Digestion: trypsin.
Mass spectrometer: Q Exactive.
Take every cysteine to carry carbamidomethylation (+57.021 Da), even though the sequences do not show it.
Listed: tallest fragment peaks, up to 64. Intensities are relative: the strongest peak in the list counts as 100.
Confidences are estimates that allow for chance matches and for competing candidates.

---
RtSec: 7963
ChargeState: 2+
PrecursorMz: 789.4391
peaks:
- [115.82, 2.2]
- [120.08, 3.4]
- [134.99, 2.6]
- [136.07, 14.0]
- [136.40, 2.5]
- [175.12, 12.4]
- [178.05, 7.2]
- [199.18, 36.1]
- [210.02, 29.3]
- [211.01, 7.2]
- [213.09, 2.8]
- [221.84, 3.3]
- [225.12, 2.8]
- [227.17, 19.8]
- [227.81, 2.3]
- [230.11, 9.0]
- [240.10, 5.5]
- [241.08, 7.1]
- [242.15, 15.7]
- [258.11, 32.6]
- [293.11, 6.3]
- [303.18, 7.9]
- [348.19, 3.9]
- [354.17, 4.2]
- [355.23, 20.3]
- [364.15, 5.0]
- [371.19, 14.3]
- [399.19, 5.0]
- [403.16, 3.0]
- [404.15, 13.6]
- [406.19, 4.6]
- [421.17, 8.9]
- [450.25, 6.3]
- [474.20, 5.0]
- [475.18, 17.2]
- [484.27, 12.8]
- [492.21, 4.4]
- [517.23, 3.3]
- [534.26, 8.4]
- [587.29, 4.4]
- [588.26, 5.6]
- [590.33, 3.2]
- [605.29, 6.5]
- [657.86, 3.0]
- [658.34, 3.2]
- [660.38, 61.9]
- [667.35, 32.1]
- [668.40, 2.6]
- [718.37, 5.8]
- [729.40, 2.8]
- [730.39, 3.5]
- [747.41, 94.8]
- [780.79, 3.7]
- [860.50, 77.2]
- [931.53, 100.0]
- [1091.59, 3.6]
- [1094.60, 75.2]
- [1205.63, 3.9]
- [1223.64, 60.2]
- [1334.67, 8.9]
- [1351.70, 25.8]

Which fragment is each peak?
175.12 (y1 +R), 303.18 (y3 +GA), 450.25 (y4 +F), 660.38 (y6 +PL), 747.41 (y7 +S), 860.50 (y8 +L), 931.53 (y9 +A), 1094.60 (y10 +Y), 1223.64 (y11 +E), 1351.70 (y12 +Q), 227.17 (b2 +IL), 355.23 (b3 +Q), 484.27 (b4 +E), 718.37 (b6 +YA), 729.40 (y7-H2O), 730.39 (y7-NH3), 1205.63 (y11-H2O), 1334.67 (y12-NH3), 667.35 (y12-H2O++), 199.18 (a2), 230.11 (QE-CO internal), 240.10 (QE-H2O internal), 242.15 (LQ internal), 258.11 (QE internal), 293.11 (EY internal), 348.19 (YAL internal), 364.15 (EYA internal), 371.19 (LQE internal), 403.16 (QEY-H2O internal), 421.17 (QEY internal), 492.21 (QEYA internal), 534.26 (LQEY internal), 120.08 (immonium F), 136.07 (immonium Y)

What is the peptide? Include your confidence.
ILQEYALSPLFGAR (prob. 0.99)

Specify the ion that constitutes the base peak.
Ion: y9. m/z: 931.53. Corresponds to the last 9 residues (ALSPLFGAR), charge 1+.

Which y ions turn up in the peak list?
y1, y3, y4, y6, y7, y8, y9, y10, y11 and y12.

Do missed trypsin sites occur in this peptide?
Zero.

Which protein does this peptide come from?
Uncharacterized protein (C3747_69g189, A0A2V2WPM4, Trypanosoma cruzi), residues 76 to 89; the same sequence is also encoded elsewhere (other genes: 3).